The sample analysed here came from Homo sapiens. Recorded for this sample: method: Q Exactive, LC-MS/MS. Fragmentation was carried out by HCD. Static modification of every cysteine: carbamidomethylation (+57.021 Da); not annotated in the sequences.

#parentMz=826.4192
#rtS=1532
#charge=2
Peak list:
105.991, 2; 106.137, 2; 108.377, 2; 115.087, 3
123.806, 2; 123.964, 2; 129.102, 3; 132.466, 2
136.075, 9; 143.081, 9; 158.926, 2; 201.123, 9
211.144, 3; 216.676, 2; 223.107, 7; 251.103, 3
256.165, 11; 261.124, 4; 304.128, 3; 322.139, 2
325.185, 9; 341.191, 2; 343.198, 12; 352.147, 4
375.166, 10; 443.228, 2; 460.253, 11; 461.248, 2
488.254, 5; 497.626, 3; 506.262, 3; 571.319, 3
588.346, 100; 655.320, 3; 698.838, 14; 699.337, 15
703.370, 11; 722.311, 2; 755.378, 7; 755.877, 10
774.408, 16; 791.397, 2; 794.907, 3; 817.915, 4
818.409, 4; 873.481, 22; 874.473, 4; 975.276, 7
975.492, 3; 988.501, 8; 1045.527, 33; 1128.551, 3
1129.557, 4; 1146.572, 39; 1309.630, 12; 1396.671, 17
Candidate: AAISYTGDVADPSRTK 99%
PTMs: none; Molecular formula: C70H114N20O26; Precursor mass error: +1.5 ppm; Matched intensity: 84%; Cleavages seen: 10 of 15; Stretches of unproven order: P12-K16
Peak annotations:
115.087 a2
129.102 y1-H2O
136.075 immonium Y
143.081 b2
201.123 int. IS
223.107 int. SY-CO
251.103 int. SY
256.165 b3
304.128 int. YTG-H2O
322.139 int. YTG
325.185 b4-H2O
341.191 int. PSR
343.198 b4
352.147 int. SYT
488.254 b5-H2O
506.262 b5
571.319 y5-NH3
588.346 y5
655.320 y12 2+
698.838 y13 2+
699.337 y13 2+ iso1
703.370 y6
755.378 y14 2+
755.877 y14 2+ iso1
774.408 y7
817.915 parent-NH3 2+
873.481 y8
988.501 y9
1045.527 y10
1128.551 y11-H2O
1129.557 y11-NH3
1146.572 y11
1309.630 y12
1396.671 y13